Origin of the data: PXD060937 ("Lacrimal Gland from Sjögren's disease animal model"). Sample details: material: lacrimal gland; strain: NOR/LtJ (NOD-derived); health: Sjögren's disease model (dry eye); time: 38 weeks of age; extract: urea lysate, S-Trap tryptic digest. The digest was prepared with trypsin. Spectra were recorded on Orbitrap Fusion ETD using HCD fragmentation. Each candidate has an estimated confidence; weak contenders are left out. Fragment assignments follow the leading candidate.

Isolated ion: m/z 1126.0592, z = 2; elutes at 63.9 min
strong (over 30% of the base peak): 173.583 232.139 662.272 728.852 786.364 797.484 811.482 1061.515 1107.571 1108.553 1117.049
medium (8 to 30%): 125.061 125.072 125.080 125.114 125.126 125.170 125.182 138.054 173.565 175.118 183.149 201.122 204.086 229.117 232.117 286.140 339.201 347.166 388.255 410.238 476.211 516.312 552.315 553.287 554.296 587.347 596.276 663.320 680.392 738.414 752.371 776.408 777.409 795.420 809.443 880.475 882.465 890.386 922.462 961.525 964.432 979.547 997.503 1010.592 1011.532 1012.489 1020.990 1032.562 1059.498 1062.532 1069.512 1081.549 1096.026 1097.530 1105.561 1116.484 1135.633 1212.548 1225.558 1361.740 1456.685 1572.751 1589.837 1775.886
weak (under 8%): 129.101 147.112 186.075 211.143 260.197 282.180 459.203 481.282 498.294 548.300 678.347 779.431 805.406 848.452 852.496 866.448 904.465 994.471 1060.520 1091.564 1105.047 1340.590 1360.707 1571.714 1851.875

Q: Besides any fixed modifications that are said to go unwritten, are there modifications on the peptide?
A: The answer is no.

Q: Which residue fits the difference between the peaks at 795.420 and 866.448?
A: Gap: 71.028 | Match: alanine (A) | Residue mass: 71.037

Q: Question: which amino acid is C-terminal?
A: Arginine, i.e. R.

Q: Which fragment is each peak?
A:
ion	m/z
y1	175.12
a2	183.15
internal LD-CO	201.12
b2	211.14
internal LD	229.12
y2	232.14
internal VEG	286.14
internal PLQ	339.20
y3	347.17
y4	476.21
y6	662.27
b6	680.39
y13++	728.85
b7-H2O	777.41
y14++	786.36
b7	795.42
b8-H2O	848.45
b8	866.45
y8	890.39
b9-H2O	961.53
y17++	964.43
b9	979.55
y18-NH3++	1012.49
y18++	1020.99
y19-H2O++	1060.52
y19++	1069.51
y10	1116.48
precursor-H2O++	1117.05
b10	1135.63
b12	1361.74
y13	1456.69
y14	1571.71
b14	1589.84
b16	1775.89

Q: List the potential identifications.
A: LPLQLDDAIRPEVEGEEDGR
Confidence: secure
Next best: nothing close

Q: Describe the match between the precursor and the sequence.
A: The theoretical value, m/z 1126.0637, yields a relative error of -4.0 ppm.

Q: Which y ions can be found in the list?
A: y1, y2, y3, y4, y6, y8, y10, y13, y14, y17, y18 and y19.

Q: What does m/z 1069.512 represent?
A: m/z 1069.512 is y19++: the last 19 residues (PLQLDDAIRPEVEGEEDGR), charge 2+.